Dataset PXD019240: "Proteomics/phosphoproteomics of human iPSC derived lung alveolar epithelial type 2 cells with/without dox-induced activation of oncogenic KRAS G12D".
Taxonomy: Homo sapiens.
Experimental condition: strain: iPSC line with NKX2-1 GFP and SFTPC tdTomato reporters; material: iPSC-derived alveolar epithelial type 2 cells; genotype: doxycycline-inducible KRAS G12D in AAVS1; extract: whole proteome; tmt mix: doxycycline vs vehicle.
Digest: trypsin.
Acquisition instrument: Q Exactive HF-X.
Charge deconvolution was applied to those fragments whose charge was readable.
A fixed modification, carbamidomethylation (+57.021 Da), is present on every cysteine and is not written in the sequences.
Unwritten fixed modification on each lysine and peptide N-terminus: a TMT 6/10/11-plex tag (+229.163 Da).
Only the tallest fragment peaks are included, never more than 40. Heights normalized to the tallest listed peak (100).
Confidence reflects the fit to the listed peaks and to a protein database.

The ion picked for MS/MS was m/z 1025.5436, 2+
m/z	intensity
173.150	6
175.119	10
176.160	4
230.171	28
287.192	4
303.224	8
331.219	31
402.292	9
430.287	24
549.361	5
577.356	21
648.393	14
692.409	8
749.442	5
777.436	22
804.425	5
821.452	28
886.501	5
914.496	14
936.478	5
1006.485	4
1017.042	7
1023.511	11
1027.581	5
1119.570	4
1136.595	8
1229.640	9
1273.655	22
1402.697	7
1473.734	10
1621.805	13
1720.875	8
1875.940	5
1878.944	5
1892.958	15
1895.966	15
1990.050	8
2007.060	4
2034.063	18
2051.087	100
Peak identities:
mz,ion
175.119,y1
230.171,cleaved tag
303.224,a1
331.219,b1
402.292,a2
430.287,b2
549.361,a3
577.356,b3
648.393,b4
692.409,y3
749.442,a5
777.436,b5
804.425,y4-17
821.452,y4
886.501,a6
914.496,b6
936.478,y5
1006.485,y6-17
1023.511,y6
1027.581,b7
1119.570,y7-17
1136.595,y7
1229.640,b9
1273.655,y8
1402.697,y9
1473.734,y10
Best match: TVFAEHISDECKR, probability 99%
Modified residues: only the fixed ones
Formula: C83[13C]8H146N22[15N]2O27S
Calculated mass: 2049.0719 Da
Precursor mass error: +0.4 ppm
Share of listed intensity explained: 60%
Protein match: Large ribosomal subunit protein uL3 (RPL3, P39023)
Protein's organism: Homo sapiens
Order taken from the database: C11-K12